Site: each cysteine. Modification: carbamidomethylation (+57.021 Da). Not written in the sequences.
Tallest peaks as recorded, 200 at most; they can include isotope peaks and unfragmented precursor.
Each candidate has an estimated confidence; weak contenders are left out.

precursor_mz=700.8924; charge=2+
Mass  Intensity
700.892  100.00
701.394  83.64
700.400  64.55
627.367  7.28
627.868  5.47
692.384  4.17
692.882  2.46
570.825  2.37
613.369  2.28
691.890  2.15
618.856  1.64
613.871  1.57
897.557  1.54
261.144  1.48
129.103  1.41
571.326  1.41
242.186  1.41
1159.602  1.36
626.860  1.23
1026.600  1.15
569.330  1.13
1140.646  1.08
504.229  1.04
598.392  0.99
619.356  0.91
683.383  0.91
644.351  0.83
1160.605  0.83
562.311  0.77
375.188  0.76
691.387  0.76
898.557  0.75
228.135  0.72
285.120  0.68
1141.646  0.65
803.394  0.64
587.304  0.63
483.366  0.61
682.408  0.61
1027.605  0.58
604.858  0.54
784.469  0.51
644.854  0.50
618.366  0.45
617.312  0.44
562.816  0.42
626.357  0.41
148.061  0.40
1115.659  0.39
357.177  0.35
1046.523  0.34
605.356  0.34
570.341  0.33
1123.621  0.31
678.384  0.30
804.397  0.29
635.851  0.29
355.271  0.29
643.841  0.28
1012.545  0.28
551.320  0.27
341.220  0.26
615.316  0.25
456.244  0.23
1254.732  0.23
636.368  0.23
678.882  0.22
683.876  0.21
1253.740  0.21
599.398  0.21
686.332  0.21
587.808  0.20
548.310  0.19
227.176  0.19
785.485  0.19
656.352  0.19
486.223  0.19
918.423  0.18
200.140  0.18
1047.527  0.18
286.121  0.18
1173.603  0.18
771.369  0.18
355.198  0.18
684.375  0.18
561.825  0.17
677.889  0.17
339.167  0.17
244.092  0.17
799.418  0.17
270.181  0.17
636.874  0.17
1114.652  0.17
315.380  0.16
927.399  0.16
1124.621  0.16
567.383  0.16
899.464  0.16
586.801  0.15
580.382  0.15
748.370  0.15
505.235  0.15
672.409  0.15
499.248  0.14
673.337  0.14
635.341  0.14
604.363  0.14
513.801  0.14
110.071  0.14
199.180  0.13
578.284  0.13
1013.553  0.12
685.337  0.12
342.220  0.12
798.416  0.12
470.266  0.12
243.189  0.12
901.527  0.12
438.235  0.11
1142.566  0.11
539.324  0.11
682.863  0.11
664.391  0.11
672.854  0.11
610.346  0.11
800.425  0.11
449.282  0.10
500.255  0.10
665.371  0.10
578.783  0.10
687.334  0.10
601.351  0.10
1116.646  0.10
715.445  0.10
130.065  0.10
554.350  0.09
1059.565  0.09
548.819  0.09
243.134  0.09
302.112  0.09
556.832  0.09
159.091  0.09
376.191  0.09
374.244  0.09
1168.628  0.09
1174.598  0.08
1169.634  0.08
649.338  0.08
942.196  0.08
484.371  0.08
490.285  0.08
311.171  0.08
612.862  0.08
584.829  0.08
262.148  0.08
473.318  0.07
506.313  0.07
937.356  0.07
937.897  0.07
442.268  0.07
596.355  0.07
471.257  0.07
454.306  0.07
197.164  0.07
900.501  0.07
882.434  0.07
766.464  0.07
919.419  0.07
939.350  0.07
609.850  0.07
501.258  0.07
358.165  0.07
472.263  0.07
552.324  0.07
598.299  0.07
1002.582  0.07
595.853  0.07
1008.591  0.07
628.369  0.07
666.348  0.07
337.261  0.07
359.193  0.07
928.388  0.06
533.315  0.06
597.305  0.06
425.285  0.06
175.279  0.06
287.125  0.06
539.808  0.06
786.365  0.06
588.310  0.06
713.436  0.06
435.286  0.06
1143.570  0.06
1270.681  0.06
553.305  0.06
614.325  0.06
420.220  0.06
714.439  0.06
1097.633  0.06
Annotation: 148.061 [y(1) +E], 261.144 [y(2) +L], 375.188 [y(3) +N], 504.229 [y(4) +E], 617.312 [y(5) +I], 803.394 [y(6) +W], 918.423 [y(7) +D], 1046.523 [y(8) +K], 1159.602 [y(9) +L], 644.351 [y(10)^2+ +K], 242.186 [b(2) +IK], 355.271 [b(3) +L], 483.366 [b(4) +K], 598.392 [b(5) +D], 784.469 [b(6) +W], 897.557 [b(7) +I], 449.282 [b(7)^2+], 1026.600 [b(8) +E], 513.801 [b(8)^2+], 1140.646 [b(9) +N], 570.825 [b(9)^2+], 627.367 [b(10)^2+ +L], 243.134 [y(2)-H2O], 357.177 [y(3)-H2O], 358.165 [y(3)-NH3], 486.223 [y(4)-H2O], 786.365 [y(6)-NH3], 1142.566 [y(9)-NH3], 635.341 [y(10)-H2O^2+], 337.261 [b(3)-H2O], 580.382 [b(5)-H2O], 766.464 [b(6)-H2O], 1008.591 [b(8)-H2O], 1123.621 [b(9)-NH3], 561.825 [b(9)-H2O^2+], 562.311 [b(9)-NH3^2+], 618.366 [b(10)-H2O^2+], 618.856 [b(10)-NH3^2+], 691.890 [p-H2O^2+], 692.384 [p-NH3^2+], 700.892 [p^2+], 200.140 [int NL-CO], 228.135 [int NL], 244.092 [int EN], 302.112 [int DW], 159.091 [Imm-W], 243.189 [b(2) isotope], 262.148 [y(2) isotope], 376.191 [y(3) isotope], 484.371 [b(4) isotope], 505.235 [y(4) isotope], 562.816 [b(9)-NH3^2+ isotope], 571.326 [b(9)^2+ isotope], 599.398 [b(5) isotope], 619.356 [b(10)-NH3^2+ isotope], 627.868 [b(10)^2+ isotope], 628.369 [b(10)^2+ 2nd isotope], 644.854 [y(10)^2+ isotope], 692.882 [p-NH3^2+ isotope], 701.394 [p^2+ isotope], 804.397 [y(6) isotope], 898.557 [b(7) isotope], 919.419 [y(7) isotope], 1027.605 [b(8) isotope], 1047.527 [y(8) isotope], 1124.621 [b(9)-NH3 isotope], 1141.646 [b(9) isotope], 1143.570 [y(9)-NH3 isotope], 1160.605 [y(9) isotope]
First choice: IKLKDWIENLE
Probability: 99%
Monoisotopic mass: 1399.7711 Da
Precursor mass error: -0.6 ppm
Backbone bonds with an ion: 10 of 10
Observed mass: 1399.770 Da
Probable second peptide in the scan: LLNMKLWTIHE, charge 2, m/z 699.38; its peaks: 227.176 [b(2)], 285.120 [y(2)], 341.220 [b(3)], 499.248 [y(4)], 713.436 [b(6)], 798.416 [y(6)]

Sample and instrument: Recorded for this sample: run type: standard. The experiment used HCD for fragmentation. No biological sample was used; the peptides were synthesised.